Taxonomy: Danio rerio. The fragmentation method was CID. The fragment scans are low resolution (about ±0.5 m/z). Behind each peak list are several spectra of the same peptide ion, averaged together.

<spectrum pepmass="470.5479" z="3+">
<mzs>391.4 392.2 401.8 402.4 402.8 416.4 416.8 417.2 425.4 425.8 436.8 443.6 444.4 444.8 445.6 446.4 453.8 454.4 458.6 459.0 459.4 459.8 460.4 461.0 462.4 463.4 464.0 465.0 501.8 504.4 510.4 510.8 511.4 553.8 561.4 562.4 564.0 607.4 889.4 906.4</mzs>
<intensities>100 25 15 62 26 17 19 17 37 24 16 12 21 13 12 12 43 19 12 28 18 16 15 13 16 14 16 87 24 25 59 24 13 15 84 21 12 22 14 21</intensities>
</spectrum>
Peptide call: E(-18.01)ETHQQNGIDEK
Estimated probability: 0.90
Modified residues: cyclisation to pyroglutamate on E1
Elemental formula: C57H88N18O24
Theoretical neutral mass: 1408.6219 Da
Share of listed intensity explained: 58%
Bond coverage: 4 of 11
Peak labels: 391.4 y3, 465.0 p-H2O³⁺, 561.4 y5, 402.4 y7²⁺, 510.4 b9²⁺, 453.8 b8²⁺, 425.4 b7²⁺, 504.4 y4, 392.2 y3 13C, 607.4 b5, 562.4 y5 13C, 906.4 b8, 416.4 b7-H2O²⁺, 444.8 b8-H2O²⁺